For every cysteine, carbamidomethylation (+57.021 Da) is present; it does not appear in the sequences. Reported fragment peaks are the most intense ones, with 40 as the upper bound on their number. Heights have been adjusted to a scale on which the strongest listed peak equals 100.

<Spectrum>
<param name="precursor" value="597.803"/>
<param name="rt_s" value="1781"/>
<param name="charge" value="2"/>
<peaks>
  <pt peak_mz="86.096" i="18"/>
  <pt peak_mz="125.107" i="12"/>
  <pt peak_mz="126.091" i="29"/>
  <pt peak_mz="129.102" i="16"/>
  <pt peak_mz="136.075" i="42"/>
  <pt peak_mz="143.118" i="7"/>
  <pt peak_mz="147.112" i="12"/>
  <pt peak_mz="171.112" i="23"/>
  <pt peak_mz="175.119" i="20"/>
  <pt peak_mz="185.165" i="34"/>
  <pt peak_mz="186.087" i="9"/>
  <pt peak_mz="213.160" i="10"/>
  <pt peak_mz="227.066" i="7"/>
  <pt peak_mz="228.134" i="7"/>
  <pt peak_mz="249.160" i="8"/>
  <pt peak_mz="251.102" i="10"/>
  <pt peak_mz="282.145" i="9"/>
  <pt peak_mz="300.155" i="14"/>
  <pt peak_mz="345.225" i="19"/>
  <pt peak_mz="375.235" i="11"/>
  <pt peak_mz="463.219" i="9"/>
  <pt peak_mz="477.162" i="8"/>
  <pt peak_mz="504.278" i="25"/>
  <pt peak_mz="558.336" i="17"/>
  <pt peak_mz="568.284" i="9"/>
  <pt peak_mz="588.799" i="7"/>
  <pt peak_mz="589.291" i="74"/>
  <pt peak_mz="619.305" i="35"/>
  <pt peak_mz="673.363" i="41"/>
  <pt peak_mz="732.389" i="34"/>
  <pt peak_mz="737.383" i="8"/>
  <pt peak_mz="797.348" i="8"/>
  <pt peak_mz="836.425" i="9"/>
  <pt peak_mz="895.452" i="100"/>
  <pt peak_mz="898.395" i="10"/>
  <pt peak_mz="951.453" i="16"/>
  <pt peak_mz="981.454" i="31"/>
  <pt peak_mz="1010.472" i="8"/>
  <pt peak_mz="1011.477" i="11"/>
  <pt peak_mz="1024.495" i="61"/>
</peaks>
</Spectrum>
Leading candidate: [Acetyl]-KEYIDESLR (85%)
PTMs: acetylation on the N-terminus
Matched intensity: 58%
Bonds covered: 7 of 8
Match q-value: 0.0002
Protein match: ATP synthase subunit b (atpF, A0A2M8MAV3)
Residues: 41-49
Protein's organism: Prevotella intermedia
Order taken from the database: S7-L8
Interpreted peaks: 86.096 Imm-L/I | 136.075 Imm-Y | 143.118 a1 | 171.112 b1 | 175.119 y1 | 282.145 b2-H2O | 300.155 b2 | 375.235 y3 | 463.219 b3 | 504.278 y4 | 588.799 precursor-H2O++ | 589.291 precursor-NH3++ | 619.305 y5 | 732.389 y6 | 895.452 y7 | 1024.495 y8

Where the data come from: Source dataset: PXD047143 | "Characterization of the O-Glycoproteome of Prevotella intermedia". Taxonomy: Prevotella intermedia ATCC 25611 = DSM 20706. Sample conditions: strain: ATCC 25611. Cleavage enzyme: trypsin. The experiment used Orbitrap Fusion Lumos as its mass spectrometer.